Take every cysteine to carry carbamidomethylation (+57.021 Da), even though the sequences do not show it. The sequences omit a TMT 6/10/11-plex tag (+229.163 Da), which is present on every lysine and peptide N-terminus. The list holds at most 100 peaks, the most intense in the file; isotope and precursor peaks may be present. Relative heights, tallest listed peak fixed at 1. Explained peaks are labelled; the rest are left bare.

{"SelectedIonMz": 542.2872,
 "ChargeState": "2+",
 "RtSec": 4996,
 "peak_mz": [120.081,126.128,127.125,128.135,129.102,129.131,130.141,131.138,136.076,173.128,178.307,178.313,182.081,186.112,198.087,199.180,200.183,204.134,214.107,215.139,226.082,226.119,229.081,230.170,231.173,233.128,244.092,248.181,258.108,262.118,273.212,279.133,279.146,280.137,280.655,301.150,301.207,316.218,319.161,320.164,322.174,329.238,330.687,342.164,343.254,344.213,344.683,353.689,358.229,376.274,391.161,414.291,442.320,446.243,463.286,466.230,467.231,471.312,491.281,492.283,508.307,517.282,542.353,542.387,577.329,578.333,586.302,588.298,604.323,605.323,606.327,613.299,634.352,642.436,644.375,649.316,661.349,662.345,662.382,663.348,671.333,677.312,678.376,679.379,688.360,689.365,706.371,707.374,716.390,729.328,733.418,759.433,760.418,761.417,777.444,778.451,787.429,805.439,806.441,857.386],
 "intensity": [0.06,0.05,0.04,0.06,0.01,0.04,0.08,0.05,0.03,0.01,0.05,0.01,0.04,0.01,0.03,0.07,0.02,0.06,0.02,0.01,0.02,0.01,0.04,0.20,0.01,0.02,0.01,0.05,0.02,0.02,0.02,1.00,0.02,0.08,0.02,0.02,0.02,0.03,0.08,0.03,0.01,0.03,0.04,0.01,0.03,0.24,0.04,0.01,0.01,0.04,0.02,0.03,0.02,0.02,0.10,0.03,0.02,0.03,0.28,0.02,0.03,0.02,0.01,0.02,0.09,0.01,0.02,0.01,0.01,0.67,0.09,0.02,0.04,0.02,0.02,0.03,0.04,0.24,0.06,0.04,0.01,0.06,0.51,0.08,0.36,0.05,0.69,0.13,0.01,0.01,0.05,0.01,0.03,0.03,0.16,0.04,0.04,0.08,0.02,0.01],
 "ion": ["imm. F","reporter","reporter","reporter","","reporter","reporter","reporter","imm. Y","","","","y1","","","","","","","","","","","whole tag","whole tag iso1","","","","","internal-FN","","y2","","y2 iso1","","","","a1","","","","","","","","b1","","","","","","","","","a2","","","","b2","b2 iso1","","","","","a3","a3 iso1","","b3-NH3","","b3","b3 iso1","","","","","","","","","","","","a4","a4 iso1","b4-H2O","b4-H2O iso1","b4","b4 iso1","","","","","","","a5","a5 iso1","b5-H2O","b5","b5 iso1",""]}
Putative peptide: NFNTVPY
Estimated confidence: 95%
Calculated mass: 1082.5600 Da | Error: -0.1 ppm | Matched intensity: 74% | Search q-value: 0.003 | Peptide ends: one end was not made by the enzyme | Stretches of unproven order: none

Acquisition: Species of origin: Mus musculus. Conditions of this sample: material: jejunal tissue. The protease here was trypsin. Mass spectrometer Orbitrap Fusion Lumos, fragmentation HCD.